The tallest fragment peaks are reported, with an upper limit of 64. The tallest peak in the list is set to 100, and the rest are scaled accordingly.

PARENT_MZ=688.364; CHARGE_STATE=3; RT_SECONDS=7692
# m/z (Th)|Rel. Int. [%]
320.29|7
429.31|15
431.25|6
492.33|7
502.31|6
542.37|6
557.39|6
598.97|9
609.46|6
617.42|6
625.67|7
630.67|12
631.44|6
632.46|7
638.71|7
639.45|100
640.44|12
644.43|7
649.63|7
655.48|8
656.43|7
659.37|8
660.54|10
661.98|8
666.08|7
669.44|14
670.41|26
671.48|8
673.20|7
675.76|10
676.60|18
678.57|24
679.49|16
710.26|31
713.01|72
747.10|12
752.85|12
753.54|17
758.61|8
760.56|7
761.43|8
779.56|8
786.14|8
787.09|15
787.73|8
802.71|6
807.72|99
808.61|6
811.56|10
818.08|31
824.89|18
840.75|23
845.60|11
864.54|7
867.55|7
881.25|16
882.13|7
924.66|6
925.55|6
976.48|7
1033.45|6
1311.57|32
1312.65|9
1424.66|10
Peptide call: ITINEELYGYDIPIPGGAK [0.99]
Mods: none | Formula: C95H147N21O30 | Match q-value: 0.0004 | Neutral mass: 2062.070 Da | Residues whose order the peaks leave open: I1-N4, E6-Y8, P15-K19
Peak annotations:
m/z 429.31: y5
m/z 542.37: y6
m/z 639.45: y7
m/z 320.29: y7++
m/z 867.55: y9
m/z 747.10: y14++
m/z 811.56: y15++
m/z 976.48: b8
m/z 1033.45: b9
m/z 598.97: b10++
m/z 1311.57: b11
m/z 1424.66: b12
m/z 713.01: b12++
m/z 761.43: b13++
m/z 818.08: b14++
m/z 640.44: y7 iso1
m/z 1312.65: b11 iso1

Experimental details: The sample was taken from Magallana gigas. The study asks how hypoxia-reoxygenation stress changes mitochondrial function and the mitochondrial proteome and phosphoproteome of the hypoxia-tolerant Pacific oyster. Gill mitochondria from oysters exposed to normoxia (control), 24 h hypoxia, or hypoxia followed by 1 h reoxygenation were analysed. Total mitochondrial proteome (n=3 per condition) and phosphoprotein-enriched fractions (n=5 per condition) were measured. Sample details: material: gill mitochondria; extract: phosphoprotein-enriched mitochondrial proteins. The peptides come from proteins digested with trypsin. These are CID spectra. Expect fragment mass errors of up to 0.5 m/z.